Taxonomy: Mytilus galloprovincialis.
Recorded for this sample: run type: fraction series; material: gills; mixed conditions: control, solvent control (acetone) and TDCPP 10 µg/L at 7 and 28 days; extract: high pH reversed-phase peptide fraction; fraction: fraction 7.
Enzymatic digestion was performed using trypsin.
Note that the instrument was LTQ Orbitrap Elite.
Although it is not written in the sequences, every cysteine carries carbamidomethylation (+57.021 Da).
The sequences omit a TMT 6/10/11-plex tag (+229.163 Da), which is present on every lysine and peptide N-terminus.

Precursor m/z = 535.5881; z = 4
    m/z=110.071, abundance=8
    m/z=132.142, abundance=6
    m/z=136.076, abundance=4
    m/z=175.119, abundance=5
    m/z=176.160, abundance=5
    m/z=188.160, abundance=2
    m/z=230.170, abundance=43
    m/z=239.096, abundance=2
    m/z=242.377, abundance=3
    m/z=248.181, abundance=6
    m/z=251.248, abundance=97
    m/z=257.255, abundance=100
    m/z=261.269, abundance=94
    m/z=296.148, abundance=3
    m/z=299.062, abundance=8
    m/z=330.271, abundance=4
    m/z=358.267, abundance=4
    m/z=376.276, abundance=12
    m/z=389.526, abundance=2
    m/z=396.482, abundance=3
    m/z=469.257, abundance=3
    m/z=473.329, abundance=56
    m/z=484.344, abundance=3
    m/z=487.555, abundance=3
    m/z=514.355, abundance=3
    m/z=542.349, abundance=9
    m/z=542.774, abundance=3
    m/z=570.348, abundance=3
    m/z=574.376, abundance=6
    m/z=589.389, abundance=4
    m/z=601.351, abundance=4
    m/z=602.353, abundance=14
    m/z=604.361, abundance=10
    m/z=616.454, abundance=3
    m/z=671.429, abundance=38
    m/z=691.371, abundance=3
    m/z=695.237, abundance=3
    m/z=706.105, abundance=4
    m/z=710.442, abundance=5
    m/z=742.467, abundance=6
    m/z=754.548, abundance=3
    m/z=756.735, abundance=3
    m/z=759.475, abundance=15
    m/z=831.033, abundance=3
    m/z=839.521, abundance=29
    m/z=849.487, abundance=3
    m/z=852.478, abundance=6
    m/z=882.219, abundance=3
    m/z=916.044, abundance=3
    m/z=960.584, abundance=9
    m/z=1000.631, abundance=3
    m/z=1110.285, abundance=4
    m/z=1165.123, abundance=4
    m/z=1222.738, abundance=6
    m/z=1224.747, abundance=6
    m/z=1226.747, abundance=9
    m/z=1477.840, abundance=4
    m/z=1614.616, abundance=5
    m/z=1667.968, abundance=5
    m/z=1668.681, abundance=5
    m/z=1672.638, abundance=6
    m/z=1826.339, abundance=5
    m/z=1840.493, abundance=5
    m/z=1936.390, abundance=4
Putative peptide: GKDPSKPAPTPK (0.99)
Modified residues: only the fixed ones
Elemental formula: C86[13C]16H171N19[15N]4O25
Precursor mass error: -0.1 ppm
Cleavages seen: 7 of 11
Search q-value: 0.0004
From protein: Sperm flagellar protein 2 (MGAL_10B022787, A0A8B6BM01)
Measured neutral mass: 2138.323 Da
Stretches of unproven order: G1-D3, P4-K6
Peak annotations:
230.170,cleaved tag
358.267,y(1)-H2O
376.276,y(1)
473.329,y(2)
542.349,int(PSK)
570.348,int(KDP)
574.376,y(3)
616.454,a(2)
671.429,y(4)
710.442,int(PSKPA)
742.467,y(5)
759.475,b(3)
839.521,y(6)